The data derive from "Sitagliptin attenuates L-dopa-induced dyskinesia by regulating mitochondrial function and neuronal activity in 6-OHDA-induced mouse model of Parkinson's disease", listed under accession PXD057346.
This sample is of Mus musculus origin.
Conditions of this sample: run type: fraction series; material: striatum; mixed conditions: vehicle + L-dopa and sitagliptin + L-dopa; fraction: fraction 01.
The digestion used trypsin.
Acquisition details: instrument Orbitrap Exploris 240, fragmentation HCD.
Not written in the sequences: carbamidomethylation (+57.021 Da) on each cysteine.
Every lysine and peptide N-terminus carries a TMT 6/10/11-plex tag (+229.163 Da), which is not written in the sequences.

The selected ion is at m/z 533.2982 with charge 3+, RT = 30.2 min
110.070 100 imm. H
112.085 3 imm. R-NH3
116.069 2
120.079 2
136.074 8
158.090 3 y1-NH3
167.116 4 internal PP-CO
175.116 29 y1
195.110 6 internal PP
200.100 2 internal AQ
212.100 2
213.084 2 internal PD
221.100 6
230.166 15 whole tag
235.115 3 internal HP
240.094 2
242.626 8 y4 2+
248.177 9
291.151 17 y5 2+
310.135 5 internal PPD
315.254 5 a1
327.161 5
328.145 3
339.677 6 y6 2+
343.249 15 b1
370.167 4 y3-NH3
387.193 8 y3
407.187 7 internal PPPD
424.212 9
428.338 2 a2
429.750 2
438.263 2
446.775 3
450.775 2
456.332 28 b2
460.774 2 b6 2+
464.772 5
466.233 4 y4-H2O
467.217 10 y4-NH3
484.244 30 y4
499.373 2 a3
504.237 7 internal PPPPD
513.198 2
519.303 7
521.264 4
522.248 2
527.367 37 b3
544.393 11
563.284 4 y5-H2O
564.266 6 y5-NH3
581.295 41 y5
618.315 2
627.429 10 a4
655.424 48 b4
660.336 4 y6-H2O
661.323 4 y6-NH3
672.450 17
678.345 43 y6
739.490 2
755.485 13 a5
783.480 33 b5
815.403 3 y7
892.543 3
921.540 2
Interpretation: LLAQQHPPPPDR
Estimated probability: 0.99
Alternative assignments: none
Matched intensity: 83%
Backbone bonds with an ion: 10 of 11
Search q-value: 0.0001
Taxon: Mus musculus
Neutral mass: 1596.873 Da
Order taken from the database: P10-D11